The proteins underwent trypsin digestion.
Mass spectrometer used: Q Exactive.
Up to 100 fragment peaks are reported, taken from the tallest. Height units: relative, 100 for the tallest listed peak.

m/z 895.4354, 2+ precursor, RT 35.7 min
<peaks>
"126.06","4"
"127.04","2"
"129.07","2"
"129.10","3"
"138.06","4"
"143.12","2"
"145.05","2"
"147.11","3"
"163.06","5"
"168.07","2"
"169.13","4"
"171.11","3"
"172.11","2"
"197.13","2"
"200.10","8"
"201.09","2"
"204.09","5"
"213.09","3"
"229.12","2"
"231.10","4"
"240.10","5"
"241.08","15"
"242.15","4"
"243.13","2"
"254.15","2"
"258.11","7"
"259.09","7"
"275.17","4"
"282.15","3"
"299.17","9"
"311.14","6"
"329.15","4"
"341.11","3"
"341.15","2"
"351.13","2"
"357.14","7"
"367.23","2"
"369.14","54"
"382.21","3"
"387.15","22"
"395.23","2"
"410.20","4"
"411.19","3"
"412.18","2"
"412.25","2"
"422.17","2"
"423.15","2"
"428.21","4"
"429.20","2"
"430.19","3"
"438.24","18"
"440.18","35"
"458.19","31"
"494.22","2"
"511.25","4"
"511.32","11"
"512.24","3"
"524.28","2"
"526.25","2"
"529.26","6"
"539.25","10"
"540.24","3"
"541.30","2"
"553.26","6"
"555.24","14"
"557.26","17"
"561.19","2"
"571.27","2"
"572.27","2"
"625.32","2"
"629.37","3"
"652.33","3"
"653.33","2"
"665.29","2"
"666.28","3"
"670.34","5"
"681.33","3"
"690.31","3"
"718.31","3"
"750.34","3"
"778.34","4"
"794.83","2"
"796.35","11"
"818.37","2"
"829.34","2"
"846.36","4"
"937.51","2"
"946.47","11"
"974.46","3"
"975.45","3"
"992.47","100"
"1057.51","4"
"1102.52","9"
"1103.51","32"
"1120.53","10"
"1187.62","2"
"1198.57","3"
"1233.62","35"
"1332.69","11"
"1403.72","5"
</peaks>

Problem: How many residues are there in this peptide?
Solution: It has 16 residues.

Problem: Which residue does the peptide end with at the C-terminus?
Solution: K (lysine).

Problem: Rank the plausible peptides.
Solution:
1. EEQAVLQPVS(+27.99)QDYGAK (prob. 0.90)

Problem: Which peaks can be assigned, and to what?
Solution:
147.11 y(1) +K
275.17 y(3) +GA
438.24 y(4) +Y
553.26 y(5) +D
681.33 y(6) +Q
796.35 y(7) +S(+27.99)
992.47 y(9) +PV
1120.53 y(10) +Q
1233.62 y(11) +L
1332.69 y(12) +V
1403.72 y(13) +A
259.09 b(2) +EE
387.15 b(3) +Q
458.19 b(4) +A
557.26 b(5) +V
670.34 b(6) +L
129.10 y(1)-H2O
778.34 y(7)-H2O
974.46 y(9)-H2O
975.45 y(9)-NH3
1102.52 y(10)-H2O
1103.51 y(10)-NH3
241.08 b(2)-H2O
369.14 b(3)-H2O
440.18 b(4)-H2O
539.25 b(5)-H2O
652.33 b(6)-H2O
231.10 a(2)
430.19 a(4)
529.26 a(5)
129.07 internal GA
143.12 internal AV-CO
169.13 internal PV-CO
171.11 internal AV
172.11 internal QA-CO
197.13 internal PV
200.10 internal QA
240.10 internal EQ-H2O
242.15 internal LQ
258.11 internal EQ
299.17 internal QAV
311.14 internal EQA-H2O
329.15 internal EQA
412.25 internal QAVL
428.21 internal EQAV
555.24 internal PVS(+27.99)QD
718.31 internal PVS(+27.99)QDY